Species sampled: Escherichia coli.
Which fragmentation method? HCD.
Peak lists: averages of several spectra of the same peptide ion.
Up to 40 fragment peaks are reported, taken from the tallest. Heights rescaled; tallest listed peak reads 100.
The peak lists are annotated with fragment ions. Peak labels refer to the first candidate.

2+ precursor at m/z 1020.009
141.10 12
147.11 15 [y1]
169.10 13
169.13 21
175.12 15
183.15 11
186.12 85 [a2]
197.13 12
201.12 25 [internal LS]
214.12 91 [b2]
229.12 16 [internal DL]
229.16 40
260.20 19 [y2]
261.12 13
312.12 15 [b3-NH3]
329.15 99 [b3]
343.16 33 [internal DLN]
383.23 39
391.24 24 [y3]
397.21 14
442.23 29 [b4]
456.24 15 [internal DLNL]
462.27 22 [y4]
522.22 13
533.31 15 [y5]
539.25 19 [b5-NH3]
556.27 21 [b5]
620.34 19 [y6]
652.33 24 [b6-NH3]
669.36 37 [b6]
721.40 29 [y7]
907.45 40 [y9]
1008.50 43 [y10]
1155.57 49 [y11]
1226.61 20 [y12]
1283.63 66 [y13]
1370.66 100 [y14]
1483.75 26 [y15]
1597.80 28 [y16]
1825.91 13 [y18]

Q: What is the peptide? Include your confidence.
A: NVDLNLSGAFTGETSAAMLK (99%)